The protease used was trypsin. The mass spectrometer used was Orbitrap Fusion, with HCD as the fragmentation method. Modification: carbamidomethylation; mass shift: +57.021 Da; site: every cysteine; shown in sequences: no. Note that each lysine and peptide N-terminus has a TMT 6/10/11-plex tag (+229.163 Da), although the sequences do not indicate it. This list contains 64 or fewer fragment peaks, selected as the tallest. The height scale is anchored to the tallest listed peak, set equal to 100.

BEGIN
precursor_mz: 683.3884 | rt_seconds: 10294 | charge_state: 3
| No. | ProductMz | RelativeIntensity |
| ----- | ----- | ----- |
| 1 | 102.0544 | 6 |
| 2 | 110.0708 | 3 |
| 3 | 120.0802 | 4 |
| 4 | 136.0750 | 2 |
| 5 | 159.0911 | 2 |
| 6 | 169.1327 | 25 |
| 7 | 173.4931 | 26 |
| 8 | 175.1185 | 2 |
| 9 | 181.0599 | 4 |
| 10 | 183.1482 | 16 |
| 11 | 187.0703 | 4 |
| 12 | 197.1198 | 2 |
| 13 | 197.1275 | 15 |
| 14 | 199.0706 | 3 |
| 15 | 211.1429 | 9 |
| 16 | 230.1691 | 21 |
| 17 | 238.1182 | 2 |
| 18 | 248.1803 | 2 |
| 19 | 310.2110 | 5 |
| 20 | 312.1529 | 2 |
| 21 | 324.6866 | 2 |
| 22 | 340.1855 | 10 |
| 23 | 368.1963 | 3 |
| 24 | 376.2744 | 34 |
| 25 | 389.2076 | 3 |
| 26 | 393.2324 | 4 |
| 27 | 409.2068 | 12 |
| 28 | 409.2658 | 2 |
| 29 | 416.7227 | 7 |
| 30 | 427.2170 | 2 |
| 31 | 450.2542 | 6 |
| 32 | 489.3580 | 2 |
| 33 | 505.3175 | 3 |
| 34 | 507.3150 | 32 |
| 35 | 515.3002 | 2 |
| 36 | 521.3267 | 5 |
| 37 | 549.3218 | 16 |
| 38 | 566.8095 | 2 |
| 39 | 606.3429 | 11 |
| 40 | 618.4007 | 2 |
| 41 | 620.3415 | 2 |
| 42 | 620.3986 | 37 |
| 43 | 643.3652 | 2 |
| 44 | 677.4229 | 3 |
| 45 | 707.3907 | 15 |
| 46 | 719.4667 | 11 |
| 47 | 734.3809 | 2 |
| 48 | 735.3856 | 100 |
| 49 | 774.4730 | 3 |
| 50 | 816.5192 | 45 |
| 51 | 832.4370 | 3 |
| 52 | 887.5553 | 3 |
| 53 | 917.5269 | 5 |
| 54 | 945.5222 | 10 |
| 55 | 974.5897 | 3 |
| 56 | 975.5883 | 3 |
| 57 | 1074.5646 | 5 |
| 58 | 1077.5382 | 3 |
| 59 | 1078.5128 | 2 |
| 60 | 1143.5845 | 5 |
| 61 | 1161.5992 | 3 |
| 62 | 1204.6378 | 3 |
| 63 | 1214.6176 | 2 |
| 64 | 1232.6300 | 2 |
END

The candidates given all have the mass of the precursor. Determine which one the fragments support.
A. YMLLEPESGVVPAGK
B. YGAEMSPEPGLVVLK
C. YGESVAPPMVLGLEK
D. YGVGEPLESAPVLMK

YGVGEPLESAPVLMK, choice D. Count of matched b and y ions: 2 for A, 4 for B, 6 for C and 17 for D.

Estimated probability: 99%
Ion assignments:
102.05 imm(E)
136.08 imm(Y)
169.13 int. PV-CO
183.15 int. PL-CO
187.07 int. GE
197.13 int. PV
211.14 int. PL
230.17 whole tag
310.21 int. PVL
340.19 int. EPL
376.27 y1
393.23 b1
427.22 int. PLES
450.25 b2
507.32 y2
521.33 a3
549.32 b3
606.34 b4
620.40 y3
707.39 a5
719.47 y4
735.39 b5
816.52 y5
832.44 b6
887.56 y6
917.53 a7
945.52 b7
974.59 y7
975.59 y7 13C
1074.56 b8
1143.58 b9-H2O
1161.60 b9
1204.64 a10
1214.62 b10-H2O
1232.63 b10